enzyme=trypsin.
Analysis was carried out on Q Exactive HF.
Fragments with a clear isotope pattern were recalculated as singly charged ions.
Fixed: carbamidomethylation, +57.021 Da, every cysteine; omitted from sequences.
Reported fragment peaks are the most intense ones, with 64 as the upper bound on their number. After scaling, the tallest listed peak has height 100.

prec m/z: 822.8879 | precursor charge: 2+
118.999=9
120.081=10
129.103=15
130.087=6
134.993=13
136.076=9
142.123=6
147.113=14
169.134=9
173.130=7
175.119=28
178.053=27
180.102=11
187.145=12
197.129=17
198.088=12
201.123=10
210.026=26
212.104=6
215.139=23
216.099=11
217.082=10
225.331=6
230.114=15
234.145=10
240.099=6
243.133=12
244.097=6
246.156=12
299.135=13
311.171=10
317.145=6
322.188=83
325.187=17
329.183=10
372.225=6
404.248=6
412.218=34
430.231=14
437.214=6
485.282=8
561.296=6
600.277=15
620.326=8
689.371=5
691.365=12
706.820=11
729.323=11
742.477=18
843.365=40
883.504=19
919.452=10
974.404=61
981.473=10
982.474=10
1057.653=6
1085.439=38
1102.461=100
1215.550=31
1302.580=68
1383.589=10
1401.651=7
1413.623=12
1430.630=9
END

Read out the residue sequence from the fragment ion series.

From precursor m/z 822.8879 and charge 2+, the neutral mass comes to 1643.761 Da.

Start at 19.018 (water plus a proton) and follow the y series from the C-terminus:
y1 175.119: +156.101 = R
y2 322.188: +147.069 = F
y3 437.214: +115.026 = D
y4 600.277: +163.063 = Y
y5 729.323: +129.046 = E
y6 843.365: +114.042 = N
y7 974.404: +131.039 = M
y8 1102.461: +128.057 = Q
y9 1215.550: +113.089 = L/I
y10 1302.580: +87.030 = S
y11 1430.630: +128.050 = Q
Final y -> MH+: 214.14 = maybe L/I + T; order not shown

b-ion ladder, read starting at the N-terminus, from a single proton (1.007):
b2 215.139: +214.132 = maybe L/I + T; order not shown
b4 430.231: +215.092 = maybe N + T, or Q + S; order not shown

Result: (214.132 Da)QSLQMNEYDFR, incomplete where a mass is shown. L = Leu or Ile.

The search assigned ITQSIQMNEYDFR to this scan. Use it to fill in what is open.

214.132 = IT (calculated 214.132)
The peptide's calculated mass is 1643.761 Da.

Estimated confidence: 99%
Explained peaks: 120.08 imm F; 136.08 imm Y; 173.13 SI-CO internal; 175.12 y1; 187.15 a2; 197.13 b2-H2O; 198.09 QS-H2O internal; 201.12 SI internal; 212.10 TQ-H2O internal; 215.14 b2; 216.10 QS internal; 230.11 TQ internal; 299.14 TQS-H2O internal; 311.17 QSI-H2O internal; 317.15 TQS internal; 322.19 y2; 325.19 b3-H2O; 329.18 QSI internal; 412.22 b4-H2O; 430.23 b4; 437.21 y3; 600.28 y4; 706.82 y11-H2O^2+; 729.32 y5; 843.37 y6; 974.40 y7; 1085.44 y8-NH3; 1102.46 y8; 1215.55 y9; 1302.58 y10; 1413.62 y11-NH3; 1430.63 y11